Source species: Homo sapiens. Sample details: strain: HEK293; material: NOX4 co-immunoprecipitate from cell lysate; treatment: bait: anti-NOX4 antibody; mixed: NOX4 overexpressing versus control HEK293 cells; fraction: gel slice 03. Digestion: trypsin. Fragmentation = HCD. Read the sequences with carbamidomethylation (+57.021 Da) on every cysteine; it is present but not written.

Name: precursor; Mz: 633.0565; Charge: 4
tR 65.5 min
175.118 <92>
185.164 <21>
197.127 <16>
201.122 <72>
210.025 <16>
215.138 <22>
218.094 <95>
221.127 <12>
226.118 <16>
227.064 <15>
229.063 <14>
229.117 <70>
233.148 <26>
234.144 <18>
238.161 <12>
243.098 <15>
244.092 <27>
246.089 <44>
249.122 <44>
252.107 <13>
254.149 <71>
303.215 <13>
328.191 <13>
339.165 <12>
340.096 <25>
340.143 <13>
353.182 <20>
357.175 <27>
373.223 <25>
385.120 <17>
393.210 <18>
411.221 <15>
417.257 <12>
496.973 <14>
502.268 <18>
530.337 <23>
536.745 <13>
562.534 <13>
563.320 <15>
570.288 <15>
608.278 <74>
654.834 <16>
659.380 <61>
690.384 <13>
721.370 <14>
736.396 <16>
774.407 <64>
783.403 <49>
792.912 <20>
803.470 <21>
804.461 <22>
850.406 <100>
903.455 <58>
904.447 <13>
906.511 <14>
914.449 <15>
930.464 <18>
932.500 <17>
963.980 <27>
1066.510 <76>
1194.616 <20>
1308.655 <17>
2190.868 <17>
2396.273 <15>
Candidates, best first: {"NMQDLVEDFKNKYEDEINKR isolated at M+1": 0.90}
Calculated mass: 2527.2013 Da
Explained intensity: 40%
Backbone bonds with an ion: 13 of 19
Protein match: Keratin, type II cytoskeletal 5 (KRT5, P13647)
Order not fixed by the main ion series: N1-M2, Q3-L5, E7-K10
Interpreted peaks: y1 = 175.118; a2 = 218.094; b2-17 = 229.063; b2 = 246.089; y2 = 303.215; internal-QDL = 357.175; y3 = 417.257; y4 = 530.337; y10^2+ = 654.834; y5 = 659.380; y6 = 774.407; y12-18^2+ = 783.403; y7 = 903.455; y14^2+ = 914.449; y15^2+ = 963.980; y8 = 1066.510; y9 = 1194.616; y10 = 1308.655